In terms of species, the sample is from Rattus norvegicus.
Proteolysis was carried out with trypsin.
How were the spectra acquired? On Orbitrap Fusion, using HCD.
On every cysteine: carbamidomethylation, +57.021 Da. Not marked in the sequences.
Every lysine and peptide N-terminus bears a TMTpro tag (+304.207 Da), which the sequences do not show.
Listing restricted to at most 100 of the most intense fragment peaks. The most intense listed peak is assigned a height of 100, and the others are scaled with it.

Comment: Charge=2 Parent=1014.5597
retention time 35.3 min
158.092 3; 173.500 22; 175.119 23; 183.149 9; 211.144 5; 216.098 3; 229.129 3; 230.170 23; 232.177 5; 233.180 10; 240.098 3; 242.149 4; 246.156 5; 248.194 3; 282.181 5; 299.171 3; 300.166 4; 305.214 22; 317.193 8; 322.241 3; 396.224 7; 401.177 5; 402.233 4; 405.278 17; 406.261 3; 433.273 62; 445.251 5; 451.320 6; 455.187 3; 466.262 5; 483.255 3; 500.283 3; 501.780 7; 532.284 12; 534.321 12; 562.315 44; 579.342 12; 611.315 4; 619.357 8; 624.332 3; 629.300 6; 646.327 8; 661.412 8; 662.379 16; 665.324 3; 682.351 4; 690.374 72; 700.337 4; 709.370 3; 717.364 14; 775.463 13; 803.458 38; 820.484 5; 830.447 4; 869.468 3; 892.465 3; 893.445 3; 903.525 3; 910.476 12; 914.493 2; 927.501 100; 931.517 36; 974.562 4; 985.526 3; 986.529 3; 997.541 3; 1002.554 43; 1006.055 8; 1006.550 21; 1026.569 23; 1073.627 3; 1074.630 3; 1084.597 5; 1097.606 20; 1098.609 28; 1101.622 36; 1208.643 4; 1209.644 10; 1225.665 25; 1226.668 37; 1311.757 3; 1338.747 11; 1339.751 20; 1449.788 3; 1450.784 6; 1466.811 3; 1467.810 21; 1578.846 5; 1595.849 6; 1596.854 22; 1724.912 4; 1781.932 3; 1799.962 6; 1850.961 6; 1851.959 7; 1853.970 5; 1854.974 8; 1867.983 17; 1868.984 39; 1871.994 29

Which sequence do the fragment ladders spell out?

Taking the precursor at m/z 1014.5597 with its charge of 2+, we get a neutral mass of 2027.105 Da.

y ions, from the C-terminus, starting at water plus a proton (19.018):
y1 175.119: +156.101 = R
y2 246.156: +71.037 = A
y3 317.193: +71.037 = A
y4 445.251: +128.058 = Q
y5 532.284: +87.033 = S
y6 646.327: +114.043 = N
y7 717.364: +71.037 = A
y8 830.447: +113.083 = L/I
y9 927.501: +97.054 = P
y10 1026.569: +99.068 = V
y11 1097.606: +71.037 = A
y12 1225.665: +128.059 = Q
y13 1338.747: +113.082 = L/I
y14 1466.811: +128.064 = Q
y15 1595.849: +129.038 = E
The gap from the last y ion to the whole peptide (MH+) is 432.26, which corresponds to Q with the terminal +304.21

The b series is read from the N-terminus and starts from a proton (1.007):
b1 433.273: +432.266 = Q with the terminal +304.21
b2 562.315: +129.042 = E
b3 690.374: +128.059 = Q
b4 803.458: +113.084 = L/I
b5 931.517: +128.059 = Q
b6 1002.554: +71.037 = A
b7 1101.622: +99.068 = V
b9 1311.757: +210.135 = a gap that fits L/I + P (order open)

The matched sequence, QEQIQAVPIANSQAAR, has a theoretical mass of 2027.108 Da. The ladders do not distinguish L from I.

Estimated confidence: 0.99
Assignments: y1 at 175.119; y2 at 246.156; y3 at 317.193; y4 at 445.251; y5 at 532.284; y6 at 646.327; y7 at 717.364; y8 at 830.447; y9 at 927.501; y10 at 1026.569; y11 at 1097.606; y12 at 1225.665; y13 at 1338.747; y14 at 1466.811; y15 at 1595.849; b1 at 433.273; b2 at 562.315; b3 at 690.374; b4 at 803.458; b5 at 931.517; b6 at 1002.554; b7 at 1101.622; b9 at 1311.757; y1-NH3 at 158.092; y2-NH3 at 229.129; y3-NH3 at 300.166; y6-NH3 at 629.300; y7-NH3 at 700.337; y9-NH3 at 910.476; y12-NH3 at 1208.643; y14-NH3 at 1449.788; b5-NH3 at 914.493; b6-NH3 at 985.526; b7-NH3 at 1084.597; a1 at 405.278; a2 at 534.321; a3 at 662.379; a4 at 775.463; a5 at 903.525; a6 at 974.562; a7 at 1073.627; precursor-NH3^2 at 1006.055; int(PI-CO) at 183.149; int(PI) at 211.144; int(SQ) at 216.098; int(QI) at 242.149; int(PIA) at 282.181; int(QAV) at 299.171; int(QAVP) at 396.224; int(ANSQ) at 401.177; int(PIANS) at 483.255; int(PIANSQ) at 611.315; tag ion at 305.214; b6-NH3 isotope at 986.529; a7 isotope at 1074.630; y12 isotope at 1226.668